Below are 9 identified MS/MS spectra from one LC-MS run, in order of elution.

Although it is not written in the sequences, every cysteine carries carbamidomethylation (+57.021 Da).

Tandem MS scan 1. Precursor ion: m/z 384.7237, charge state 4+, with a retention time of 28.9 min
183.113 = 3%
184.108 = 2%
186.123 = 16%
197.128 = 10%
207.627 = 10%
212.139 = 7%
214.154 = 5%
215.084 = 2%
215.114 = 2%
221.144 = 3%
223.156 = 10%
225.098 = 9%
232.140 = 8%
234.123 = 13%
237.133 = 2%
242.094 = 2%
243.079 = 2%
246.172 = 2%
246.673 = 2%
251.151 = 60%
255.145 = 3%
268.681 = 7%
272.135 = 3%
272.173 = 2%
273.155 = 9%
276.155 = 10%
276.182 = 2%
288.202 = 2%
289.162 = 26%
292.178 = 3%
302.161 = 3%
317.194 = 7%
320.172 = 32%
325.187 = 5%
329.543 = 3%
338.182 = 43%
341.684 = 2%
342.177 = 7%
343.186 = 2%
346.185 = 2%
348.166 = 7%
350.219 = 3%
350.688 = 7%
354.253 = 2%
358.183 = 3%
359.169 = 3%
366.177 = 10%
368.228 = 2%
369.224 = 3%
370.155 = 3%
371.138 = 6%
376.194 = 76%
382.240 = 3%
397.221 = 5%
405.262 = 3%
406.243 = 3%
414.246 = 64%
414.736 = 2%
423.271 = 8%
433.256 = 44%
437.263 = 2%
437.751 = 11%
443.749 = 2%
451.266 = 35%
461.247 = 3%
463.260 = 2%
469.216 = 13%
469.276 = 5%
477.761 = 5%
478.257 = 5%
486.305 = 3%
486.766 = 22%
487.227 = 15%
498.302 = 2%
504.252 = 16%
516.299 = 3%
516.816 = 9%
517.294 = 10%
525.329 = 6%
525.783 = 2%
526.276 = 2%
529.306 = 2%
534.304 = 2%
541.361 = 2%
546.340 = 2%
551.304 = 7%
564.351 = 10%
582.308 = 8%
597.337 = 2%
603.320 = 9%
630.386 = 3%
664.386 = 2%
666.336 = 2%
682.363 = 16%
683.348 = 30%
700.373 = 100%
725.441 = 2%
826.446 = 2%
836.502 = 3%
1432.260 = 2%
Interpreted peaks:
700.373  y7+
376.194  y4+
251.151  b2+
433.256  b4-H2O+
338.182  b3+
451.266  b4+
320.172  b3-H2O+
683.348  y7-NH3+
289.162  y3+
486.766  y10++
504.252  y5+
682.363  y7-H2O+
186.123  int(GK)
487.227  y5-NH3+
564.351  b5+
223.156  a2+
197.128  int(PV)
273.155  int(SGK)
225.098  int(HS)
603.320  y6+
516.816  b10++
232.140  y2+
423.271  a4+
350.688  y7++
342.177  y7-NH3++
477.761  y10-H2O++
325.187  int(PVQ)
359.169  y4-NH3+
272.135  y3-NH3+
255.145  int(SGK-H2O)
836.502  b8+
358.183  y4-H2O+
302.161  y6++
414.736  y8++
215.114  y2-NH3+
534.304  y11-H2O++
546.340  b5-H2O+
341.684  y7-H2O++
Suggested sequence: IHSLLSGKPVQSGGR 99%
Monoisotopic mass: 1534.8580 Da
Source protein: mRNA export factor GLE1 (GLE1, Q53GS7)

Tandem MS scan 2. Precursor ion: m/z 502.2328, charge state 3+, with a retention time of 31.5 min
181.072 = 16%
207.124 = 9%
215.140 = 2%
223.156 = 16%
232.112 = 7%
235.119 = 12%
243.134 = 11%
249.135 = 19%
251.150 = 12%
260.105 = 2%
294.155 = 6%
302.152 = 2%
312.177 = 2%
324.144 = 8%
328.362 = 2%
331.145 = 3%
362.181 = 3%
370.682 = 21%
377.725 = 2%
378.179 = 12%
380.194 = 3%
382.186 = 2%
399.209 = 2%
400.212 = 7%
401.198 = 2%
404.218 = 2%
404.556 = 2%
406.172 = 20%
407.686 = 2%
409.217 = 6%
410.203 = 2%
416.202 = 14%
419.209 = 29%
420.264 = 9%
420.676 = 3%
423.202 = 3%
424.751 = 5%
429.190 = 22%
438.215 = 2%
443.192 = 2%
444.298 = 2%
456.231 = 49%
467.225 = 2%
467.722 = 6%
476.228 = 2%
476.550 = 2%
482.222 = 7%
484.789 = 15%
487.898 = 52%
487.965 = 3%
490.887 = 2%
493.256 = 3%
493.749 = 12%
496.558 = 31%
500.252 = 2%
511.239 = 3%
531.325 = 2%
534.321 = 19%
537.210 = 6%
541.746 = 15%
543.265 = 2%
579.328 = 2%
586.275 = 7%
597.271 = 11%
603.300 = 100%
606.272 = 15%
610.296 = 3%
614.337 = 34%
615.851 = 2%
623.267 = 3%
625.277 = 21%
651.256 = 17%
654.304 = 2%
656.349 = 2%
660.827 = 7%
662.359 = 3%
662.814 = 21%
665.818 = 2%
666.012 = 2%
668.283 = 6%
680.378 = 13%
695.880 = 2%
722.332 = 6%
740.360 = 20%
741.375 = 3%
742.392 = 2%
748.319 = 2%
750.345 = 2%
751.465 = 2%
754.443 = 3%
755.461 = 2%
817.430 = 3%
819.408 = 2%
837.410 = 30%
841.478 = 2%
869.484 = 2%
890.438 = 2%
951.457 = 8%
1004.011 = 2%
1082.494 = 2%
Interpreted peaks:
603.300  y5+
456.231  y4+
496.558  parent-NH3+++
837.410  y7+
419.209  y7++
429.190  int(HFGS)
370.682  y6++
662.814  y11++
740.360  y6+
651.256  b5-NH3+
181.072  b1+
606.272  y10++
541.746  y9++
235.119  int(PH)
243.134  int(LE)
207.124  int(PH-CO)
951.457  y8+
586.275  y5-NH3+
668.283  b5+
294.155  b2+
467.722  y8-NH3++
423.202  b3+
399.209  y3+
443.192  b7-NH3++
1082.494  y9+
476.228  y8++
302.152  y5++
819.408  y7-H2O+
215.140  int(LE-CO)
438.215  y4-H2O+
410.203  y7-H2O++
467.225  y8-H2O++
382.186  y3-NH3+
312.177  y2+
654.304  y11-NH3++
Suggested sequence: (carb)-HLEMNPHFGSHR 99%
Monoisotopic mass: 1503.6790 Da
Source protein: ATP-dependent RNA helicase A (DHX9, Q08211)

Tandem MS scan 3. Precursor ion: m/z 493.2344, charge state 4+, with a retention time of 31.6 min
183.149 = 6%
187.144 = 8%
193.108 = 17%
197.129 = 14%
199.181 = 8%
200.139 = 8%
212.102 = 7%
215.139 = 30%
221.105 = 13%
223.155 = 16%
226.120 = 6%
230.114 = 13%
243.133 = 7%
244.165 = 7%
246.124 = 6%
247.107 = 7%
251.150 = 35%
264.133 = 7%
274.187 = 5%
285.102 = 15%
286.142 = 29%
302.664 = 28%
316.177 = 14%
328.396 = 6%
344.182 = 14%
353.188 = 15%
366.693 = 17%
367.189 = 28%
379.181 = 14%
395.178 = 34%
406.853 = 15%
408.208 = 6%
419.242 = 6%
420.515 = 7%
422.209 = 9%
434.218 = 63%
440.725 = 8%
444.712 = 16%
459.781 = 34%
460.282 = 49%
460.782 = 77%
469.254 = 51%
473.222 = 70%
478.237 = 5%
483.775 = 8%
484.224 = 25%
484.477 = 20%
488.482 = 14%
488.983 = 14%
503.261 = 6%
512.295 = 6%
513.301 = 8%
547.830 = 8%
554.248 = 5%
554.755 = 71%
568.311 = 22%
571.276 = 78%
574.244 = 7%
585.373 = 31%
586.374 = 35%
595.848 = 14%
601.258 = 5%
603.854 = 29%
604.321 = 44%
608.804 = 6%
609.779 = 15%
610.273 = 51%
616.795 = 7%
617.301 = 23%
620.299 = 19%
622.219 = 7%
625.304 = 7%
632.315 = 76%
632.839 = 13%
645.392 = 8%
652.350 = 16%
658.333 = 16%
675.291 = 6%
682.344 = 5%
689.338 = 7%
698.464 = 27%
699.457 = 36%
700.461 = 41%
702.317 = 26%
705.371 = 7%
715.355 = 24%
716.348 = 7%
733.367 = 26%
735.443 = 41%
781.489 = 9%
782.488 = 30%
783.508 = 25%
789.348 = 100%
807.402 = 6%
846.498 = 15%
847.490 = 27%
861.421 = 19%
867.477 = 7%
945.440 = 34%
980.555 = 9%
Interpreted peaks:
789.348  y6+
571.276  y4+
632.315  b6+
554.755  y9++
473.222  y8++
434.218  y3+
469.254  b5+
610.273  y10-NH3++
604.321  a6+
395.178  y6++
945.440  y8+
286.142  y4++
367.189  b7++
733.367  b7+
702.317  y5+
715.355  b7-H2O+
861.421  b8+
444.712  y7++
609.779  y10-H2O++
488.482  parent-H2O++++
230.114  int(TQ)
422.209  b8-H2O++
212.102  int(GPG)
625.304  b12-H2O++
705.371  a7+
274.187  y2+
554.248  y4-NH3+
Suggested sequence: TRGPGYTQYGVSMHCVR with an M+1 precursor 90%
Monoisotopic mass: 1967.9094 Da
Source protein: DNA-directed RNA polymerase I subunit RPA2 (POLR1B, Q9H9Y6)

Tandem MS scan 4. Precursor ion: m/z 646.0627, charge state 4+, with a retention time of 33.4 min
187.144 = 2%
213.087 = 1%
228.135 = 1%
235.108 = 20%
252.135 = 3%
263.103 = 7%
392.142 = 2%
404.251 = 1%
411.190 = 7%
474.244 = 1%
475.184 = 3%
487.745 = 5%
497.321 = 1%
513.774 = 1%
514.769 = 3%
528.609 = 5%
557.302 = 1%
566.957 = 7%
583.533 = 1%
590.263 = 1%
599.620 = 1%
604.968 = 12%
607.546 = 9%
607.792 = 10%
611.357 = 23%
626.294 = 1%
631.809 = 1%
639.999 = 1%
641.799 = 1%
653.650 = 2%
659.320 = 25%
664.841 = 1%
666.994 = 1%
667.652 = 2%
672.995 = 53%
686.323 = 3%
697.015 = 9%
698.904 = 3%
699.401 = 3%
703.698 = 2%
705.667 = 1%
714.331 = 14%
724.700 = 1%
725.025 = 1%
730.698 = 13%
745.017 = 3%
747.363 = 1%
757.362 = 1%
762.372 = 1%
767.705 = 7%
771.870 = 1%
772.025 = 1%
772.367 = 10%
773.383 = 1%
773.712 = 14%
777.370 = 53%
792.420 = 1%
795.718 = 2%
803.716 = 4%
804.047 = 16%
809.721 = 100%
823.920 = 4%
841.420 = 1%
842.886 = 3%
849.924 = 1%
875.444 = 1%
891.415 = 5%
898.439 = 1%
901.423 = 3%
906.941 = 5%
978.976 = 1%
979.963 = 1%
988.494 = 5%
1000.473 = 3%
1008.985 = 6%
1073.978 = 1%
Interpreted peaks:
659.320  y17+++
235.108  a2+
773.712  y20+++
730.698  y19+++
604.968  y16+++
697.015  y18+++
263.103  b2+
566.957  y15+++
528.609  y14+++
988.494  y17++
906.941  y16++
475.184  b4-H2O+
392.142  b3+
849.924  y15++
792.420  y14++
979.963  y17-NH3++
641.799  parent-NH3++++
898.439  y16-NH3++
841.420  y15-NH3++
497.321  y4+
404.251  y7++
Suggested sequence: DFETLYNDCTNASSRPGRPPKR 90%
Monoisotopic mass: 2580.2139 Da
Source protein: Dachshund homolog 1 (DACH1, Q9UI36)

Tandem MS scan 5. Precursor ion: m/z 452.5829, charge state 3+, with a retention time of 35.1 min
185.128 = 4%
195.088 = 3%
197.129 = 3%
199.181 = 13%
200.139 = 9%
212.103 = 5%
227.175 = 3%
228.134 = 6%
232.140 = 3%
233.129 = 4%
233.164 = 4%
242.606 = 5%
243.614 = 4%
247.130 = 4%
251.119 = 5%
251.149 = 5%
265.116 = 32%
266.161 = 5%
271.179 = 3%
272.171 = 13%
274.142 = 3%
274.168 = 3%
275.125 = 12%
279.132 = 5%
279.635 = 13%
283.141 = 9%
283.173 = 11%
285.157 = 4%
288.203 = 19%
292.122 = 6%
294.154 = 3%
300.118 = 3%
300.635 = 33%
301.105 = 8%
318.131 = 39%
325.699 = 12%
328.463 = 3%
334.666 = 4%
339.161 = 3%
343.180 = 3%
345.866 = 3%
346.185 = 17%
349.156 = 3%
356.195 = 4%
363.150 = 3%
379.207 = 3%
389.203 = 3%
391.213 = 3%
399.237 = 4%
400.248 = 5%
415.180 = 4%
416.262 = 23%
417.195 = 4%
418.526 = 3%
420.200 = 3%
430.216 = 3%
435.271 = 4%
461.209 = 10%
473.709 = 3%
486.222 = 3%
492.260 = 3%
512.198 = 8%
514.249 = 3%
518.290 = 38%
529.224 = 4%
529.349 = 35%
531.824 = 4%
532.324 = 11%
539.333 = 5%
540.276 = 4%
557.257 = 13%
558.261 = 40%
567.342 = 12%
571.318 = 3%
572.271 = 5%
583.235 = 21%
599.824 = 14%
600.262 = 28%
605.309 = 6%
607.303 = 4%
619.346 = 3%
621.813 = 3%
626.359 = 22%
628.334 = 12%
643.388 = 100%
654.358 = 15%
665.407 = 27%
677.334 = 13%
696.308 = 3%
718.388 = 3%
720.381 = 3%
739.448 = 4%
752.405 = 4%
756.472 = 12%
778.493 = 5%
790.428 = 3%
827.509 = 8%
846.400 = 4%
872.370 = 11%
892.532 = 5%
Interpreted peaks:
643.388  y5+
318.131  b2+
529.349  y4+
300.635  b5++
265.116  b4++
600.262  b5+
416.262  y3+
626.359  y5-NH3+
583.235  b5-NH3+
288.203  y2+
756.472  y6+
200.139  int(LN-CO)
283.141  int(PNA)
827.509  y7+
512.198  b4-NH3+
228.134  int(LN)
292.122  b5-NH3++
212.103  int(PN)
572.271  a5+
529.224  b4+
415.180  b3+
739.448  y6-NH3+
356.195  int(NLQ)
399.237  y3-NH3+
185.128  int(AL)
300.118  b2-H2O+
420.200  int(HPNA)
271.179  y2-NH3+
Suggested sequence: (carb)-HHPNALNLQLR 99%
Monoisotopic mass: 1354.7218 Da
Source protein: Anaphase-promoting complex subunit 1 (ANAPC1, Q9H1A4)

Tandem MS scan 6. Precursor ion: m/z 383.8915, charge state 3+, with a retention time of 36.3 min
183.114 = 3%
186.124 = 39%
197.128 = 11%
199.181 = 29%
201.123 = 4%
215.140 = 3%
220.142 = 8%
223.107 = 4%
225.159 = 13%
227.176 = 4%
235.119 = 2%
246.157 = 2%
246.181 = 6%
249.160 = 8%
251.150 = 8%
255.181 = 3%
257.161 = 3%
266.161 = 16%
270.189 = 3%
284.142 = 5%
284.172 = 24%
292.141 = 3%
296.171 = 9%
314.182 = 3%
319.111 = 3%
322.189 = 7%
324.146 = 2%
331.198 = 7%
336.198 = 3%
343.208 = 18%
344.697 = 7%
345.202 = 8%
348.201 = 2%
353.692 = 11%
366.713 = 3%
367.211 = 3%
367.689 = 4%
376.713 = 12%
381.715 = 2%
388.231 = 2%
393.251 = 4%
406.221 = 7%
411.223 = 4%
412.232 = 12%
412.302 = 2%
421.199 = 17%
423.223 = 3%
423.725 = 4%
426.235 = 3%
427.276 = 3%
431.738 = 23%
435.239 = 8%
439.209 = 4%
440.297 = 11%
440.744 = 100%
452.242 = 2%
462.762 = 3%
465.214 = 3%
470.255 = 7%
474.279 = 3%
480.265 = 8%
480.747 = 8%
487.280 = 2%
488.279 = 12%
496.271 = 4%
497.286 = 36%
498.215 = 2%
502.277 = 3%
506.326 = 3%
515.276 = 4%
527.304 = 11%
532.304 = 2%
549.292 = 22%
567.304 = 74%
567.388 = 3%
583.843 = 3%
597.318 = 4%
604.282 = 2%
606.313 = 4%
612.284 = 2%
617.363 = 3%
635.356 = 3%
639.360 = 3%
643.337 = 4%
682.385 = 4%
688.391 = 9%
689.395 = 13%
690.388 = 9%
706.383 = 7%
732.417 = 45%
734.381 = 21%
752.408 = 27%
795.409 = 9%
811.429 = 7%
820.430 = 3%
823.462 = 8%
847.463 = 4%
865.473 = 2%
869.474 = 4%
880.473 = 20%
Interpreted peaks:
440.744  y8++
567.304  y4+
497.286  y9++
284.172  y2+
549.292  y4-H2O+
880.473  y8+
421.199  int(PWH)
266.161  y2-H2O+
376.713  y6++
412.232  y7++
823.462  y7+
470.255  y3+
502.277  b9++
257.161  int(AGK)
314.182  int(GAGK)
348.201  y5++
452.242  y3-H2O+
Suggested sequence: (carb)-IIGAGKPWHK 99%
Monoisotopic mass: 1148.6455 Da
Source protein: Cysteine and glycine-rich protein 2 (CSRP2, Q16527)

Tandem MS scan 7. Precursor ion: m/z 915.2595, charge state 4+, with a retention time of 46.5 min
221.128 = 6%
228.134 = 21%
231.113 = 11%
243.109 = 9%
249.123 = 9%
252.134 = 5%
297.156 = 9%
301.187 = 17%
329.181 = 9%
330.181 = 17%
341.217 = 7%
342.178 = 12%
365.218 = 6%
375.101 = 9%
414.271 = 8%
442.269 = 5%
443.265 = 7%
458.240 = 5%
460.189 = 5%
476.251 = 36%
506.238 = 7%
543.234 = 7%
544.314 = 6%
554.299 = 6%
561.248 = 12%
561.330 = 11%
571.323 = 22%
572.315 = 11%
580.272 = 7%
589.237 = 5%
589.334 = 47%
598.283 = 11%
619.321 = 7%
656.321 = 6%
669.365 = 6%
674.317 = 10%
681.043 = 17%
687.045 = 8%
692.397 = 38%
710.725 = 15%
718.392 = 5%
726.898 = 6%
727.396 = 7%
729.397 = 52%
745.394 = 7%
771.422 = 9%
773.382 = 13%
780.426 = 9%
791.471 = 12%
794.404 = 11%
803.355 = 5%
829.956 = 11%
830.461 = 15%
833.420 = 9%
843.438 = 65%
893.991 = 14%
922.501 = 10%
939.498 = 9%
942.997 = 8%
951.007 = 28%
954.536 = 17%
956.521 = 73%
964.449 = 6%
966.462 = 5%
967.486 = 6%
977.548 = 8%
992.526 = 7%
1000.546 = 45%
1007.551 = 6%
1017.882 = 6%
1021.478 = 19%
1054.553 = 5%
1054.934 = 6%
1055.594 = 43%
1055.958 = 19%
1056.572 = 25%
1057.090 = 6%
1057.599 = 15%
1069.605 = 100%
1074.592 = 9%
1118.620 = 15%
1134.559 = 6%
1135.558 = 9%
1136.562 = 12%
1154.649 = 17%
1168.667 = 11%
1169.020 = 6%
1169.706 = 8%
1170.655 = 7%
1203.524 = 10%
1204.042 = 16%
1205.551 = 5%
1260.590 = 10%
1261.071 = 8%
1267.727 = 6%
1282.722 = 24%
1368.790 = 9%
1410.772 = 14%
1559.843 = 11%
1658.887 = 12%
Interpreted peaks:
1069.605  y10+
956.521  y9+
843.438  y8+
729.397  y7+
589.334  b5+
476.251  b4+
1282.722  y12+
571.323  b5-H2O+
228.134  int(VQ)
301.187  y3+
330.181  b3-H2O+
893.991  b17-NH3++
1410.772  y13+
342.178  int(VQN)
572.315  b5-NH3+
1168.667  y11+
598.283  int(PPSQST)
231.113  b2-H2O+
243.109  int(QN)
329.181  int(TVQ)
1074.592  b21++
939.498  y9-NH3+
249.123  b2+
414.271  y4+
1170.655  y34+++
341.217  int(VQI)
221.128  a2+
365.218  int(PVPA)
669.365  b6-NH3+
458.240  b4-H2O+
442.269  int(TVQI)
Suggested sequence: FTVQIPPSQSTPVKPVPATTAVQNVLINPSMIGPK with an M+1 precursor 85% or anything else 15%
Monoisotopic mass: 3656.0011 Da
Source protein: Transcription initiation factor TFIID subunit 9B (TAF9B, Q9HBM6)

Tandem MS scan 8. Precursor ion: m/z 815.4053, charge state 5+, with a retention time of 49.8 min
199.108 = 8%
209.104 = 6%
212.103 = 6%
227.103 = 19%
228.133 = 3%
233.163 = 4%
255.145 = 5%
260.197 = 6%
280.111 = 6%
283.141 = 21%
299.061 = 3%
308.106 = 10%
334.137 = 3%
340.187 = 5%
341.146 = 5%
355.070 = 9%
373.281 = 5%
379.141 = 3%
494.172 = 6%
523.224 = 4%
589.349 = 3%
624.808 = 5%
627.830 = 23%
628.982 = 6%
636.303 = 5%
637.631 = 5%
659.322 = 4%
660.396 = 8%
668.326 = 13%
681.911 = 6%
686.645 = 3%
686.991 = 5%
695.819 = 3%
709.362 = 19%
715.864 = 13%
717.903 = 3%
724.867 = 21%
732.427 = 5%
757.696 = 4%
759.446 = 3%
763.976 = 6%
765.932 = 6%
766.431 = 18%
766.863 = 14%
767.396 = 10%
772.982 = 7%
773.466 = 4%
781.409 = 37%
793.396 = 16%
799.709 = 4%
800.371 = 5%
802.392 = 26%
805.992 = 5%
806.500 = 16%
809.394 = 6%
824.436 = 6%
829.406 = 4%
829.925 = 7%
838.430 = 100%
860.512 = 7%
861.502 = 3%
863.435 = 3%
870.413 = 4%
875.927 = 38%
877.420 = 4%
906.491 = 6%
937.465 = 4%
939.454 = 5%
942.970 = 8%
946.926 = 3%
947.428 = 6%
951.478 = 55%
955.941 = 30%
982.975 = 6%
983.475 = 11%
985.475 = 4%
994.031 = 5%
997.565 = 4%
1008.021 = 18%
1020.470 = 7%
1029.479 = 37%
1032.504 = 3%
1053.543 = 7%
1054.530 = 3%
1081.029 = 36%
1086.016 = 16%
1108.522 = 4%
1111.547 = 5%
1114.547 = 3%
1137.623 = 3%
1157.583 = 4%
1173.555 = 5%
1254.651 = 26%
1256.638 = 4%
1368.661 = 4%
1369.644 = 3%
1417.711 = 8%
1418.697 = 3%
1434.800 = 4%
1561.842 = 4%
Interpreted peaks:
838.430  b15++
951.478  b17++
875.927  y15++
781.409  b14++
1029.479  y17++
955.941  y16++
802.392  y14++
1254.651  y11+
627.830  y11++
724.867  b13++
709.362  y12++
227.103  int(PE)
1008.021  b18++
793.396  y14-H2O++
1086.016  y18++
766.863  y13++
715.864  b13-H2O++
668.326  b12++
308.106  int(FC)
1417.711  y12+
942.970  b17-NH3++
199.108  int(PE-CO)
660.396  y6+
860.512  y8+
829.925  b15-NH3++
1020.470  y17-H2O++
209.104  b2+
260.197  y2+
280.111  int(FC-CO)
947.428  y16-NH3++
212.103  int(NP)
494.172  int(CFAD)
624.808  b11++
341.146  int(NPE)
340.187  int(PEI)
637.631  y16+++
1111.547  b10+
636.303  b6+
373.281  y3+
659.322  b12-H2O++
997.565  y9+
523.224  b5+
799.709  y20+++
1157.583  y10+
870.413  b8+
946.926  y16-H2O++
379.141  int(CFA)
334.137  int(FAD)
228.133  int(IN)
686.645  y17+++
589.349  y5+
Suggested sequence: HAEGQLSFIQHSLINPEIFCFADYPCHTVATDILK with an M+1 precursor 90%
Monoisotopic mass: 4070.9659 Da
Source protein: CCR4-NOT transcription complex subunit 1 (CNOT1, A5YKK6)

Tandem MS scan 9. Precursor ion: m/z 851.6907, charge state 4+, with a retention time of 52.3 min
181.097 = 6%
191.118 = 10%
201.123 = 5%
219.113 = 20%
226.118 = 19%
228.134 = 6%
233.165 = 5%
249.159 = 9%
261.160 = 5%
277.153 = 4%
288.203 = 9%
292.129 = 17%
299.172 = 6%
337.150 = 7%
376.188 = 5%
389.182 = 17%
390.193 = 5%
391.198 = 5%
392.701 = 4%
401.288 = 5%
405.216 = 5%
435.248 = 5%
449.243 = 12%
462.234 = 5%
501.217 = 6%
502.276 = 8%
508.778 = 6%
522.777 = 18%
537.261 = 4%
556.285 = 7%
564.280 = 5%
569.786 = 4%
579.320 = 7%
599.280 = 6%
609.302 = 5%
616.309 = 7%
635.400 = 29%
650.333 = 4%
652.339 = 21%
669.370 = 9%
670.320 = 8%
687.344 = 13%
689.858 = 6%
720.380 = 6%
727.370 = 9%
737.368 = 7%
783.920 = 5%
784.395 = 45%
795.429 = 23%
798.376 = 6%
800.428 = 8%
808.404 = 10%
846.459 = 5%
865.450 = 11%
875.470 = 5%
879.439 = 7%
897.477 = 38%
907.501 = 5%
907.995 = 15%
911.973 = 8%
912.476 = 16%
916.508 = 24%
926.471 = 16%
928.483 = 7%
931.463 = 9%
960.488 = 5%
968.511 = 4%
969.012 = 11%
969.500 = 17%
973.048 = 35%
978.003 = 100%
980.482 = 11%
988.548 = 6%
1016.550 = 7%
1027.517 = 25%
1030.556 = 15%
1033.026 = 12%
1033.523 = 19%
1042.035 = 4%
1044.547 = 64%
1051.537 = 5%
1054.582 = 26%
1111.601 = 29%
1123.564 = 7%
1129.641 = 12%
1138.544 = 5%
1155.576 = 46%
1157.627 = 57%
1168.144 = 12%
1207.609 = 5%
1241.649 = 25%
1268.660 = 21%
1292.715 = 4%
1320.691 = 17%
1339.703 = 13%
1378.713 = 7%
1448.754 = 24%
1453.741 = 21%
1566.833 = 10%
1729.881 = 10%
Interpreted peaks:
978.003  y16++
1044.547  b9+
1157.627  b10+
1155.576  y9+
784.395  b7+
897.477  b8+
635.400  y5+
1027.517  y8+
1448.754  b12+
795.429  y6+
652.339  y16+++
1268.660  y10+
1453.741  y12+
1033.523  y17-NH3++
226.118  int(QP)
522.777  b9++
389.182  int(YQP)
292.129  int(YQ)
1320.691  b11+
926.471  y7+
687.344  int(PQYLNA)
1339.703  y11+
1033.026  y17-H2O++
449.243  b8++
1129.641  a10+
865.450  y14++
1566.833  y13+
1729.881  y14+
288.203  y2+
249.159  int(LY-CO)
669.370  b6+
727.370  y12++
616.309  int(PQYLN)
579.320  b10++
1016.550  a9+
1123.564  y18++
556.285  b5+
228.134  int(NI)
299.172  int(LNA)
462.234  int(YLNA)
261.160  y4-NH3++
391.198  int(YLN)
405.216  int(LYQ)
401.288  y3+
1138.544  y9-NH3+
783.920  y13++
376.188  int(DLF)
1042.035  y17++
392.701  b7++
277.153  int(LY)
Suggested sequence: GRDNIIDLFLYQPQYLNAIQTMCPHILR with an M+1 precursor 90%
Monoisotopic mass: 3401.7377 Da
Source protein: Eukaryotic translation initiation factor 3 subunit E (EIF3E, P60228)

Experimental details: Species sampled: Homo sapiens. The sample: run type: fraction series; material: cell lysate tryptic digest; method: 2D SCX-RP UHPLC-MS/MS, short gradients; fraction: SCX 500 mM salt step. Enzyme: trypsin. Fragmentation: HCD.